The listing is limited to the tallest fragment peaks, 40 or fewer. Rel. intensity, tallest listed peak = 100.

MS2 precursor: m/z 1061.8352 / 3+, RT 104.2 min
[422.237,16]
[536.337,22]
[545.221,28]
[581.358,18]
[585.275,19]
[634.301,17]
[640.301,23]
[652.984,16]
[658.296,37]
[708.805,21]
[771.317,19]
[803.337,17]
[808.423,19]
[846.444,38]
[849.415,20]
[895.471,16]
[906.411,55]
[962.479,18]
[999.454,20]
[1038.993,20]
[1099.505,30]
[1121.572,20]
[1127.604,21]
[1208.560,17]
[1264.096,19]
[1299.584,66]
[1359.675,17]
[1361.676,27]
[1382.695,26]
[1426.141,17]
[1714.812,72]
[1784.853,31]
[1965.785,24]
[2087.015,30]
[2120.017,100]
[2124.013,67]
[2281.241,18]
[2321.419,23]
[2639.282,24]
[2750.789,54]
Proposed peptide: NSVDELNNNVEAVSQTSSSSFQYM(+15.99)YLLK [90%]
Modifications: oxidation on M24
Mass error: +3.9 ppm
Intensity explained: 20%
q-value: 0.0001
Protein's organism: Homo sapiens
Observed mass: 3182.484 Da
Order taken from the database: N1-E5, L6-V10, E11-A12, V13-S20, F21-Q22, Y23-K28
Matched peaks: b12 (1299.58), y6 (846.44), b10 (1099.51), b5 (545.22), y23 (2639.28), b6-H2O (640.30), y8 (1121.57)

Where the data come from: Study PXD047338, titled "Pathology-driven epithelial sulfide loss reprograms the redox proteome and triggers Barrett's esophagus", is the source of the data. Sample organism: Homo sapiens. Digestion protease: trypsin. The measurements were made on timsTOF Pro 2.